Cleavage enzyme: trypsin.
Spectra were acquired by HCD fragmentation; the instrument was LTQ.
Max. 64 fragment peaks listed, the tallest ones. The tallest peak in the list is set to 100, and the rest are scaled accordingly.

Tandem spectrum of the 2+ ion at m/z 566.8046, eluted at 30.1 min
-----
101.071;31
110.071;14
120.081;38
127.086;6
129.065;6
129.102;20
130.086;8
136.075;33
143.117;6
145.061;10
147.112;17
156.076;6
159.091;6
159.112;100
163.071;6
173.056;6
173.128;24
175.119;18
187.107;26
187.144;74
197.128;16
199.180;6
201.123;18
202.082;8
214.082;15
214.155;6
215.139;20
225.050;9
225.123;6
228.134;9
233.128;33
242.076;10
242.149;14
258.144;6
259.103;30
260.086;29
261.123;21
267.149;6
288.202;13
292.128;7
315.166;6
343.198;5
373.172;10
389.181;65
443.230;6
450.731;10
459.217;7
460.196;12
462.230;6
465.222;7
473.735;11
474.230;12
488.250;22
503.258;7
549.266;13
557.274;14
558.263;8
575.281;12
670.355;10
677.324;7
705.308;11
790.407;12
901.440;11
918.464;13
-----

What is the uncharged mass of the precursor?
It is 1131.595 Da, since (m/z − 1.00728) × 2 gives that value.

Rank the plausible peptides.
  TLQLQSWEK - 0.99

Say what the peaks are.
101.071 (imm. Q); 129.102 (y(1)-H2O); 130.086 (y(1)-NH3); 147.112 (y(1)); 159.091 (imm. W); 187.144 (a(2)); 197.128 (b(2)-H2O); 215.139 (b(2)); 258.144 (y(2)-H2O); 343.198 (b(3)); 450.731 (y(7)-H2O 2+); 462.230 (y(3)); 549.266 (y(4)); 677.324 (y(5)); 790.407 (y(6)); 901.440 (y(7)-NH3); 918.464 (y(7))

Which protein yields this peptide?
Alkaline/neutral invertase A, mitochondrial (INVA, Q9FXA8), residues 198 to 206 (shared; other genes: 15).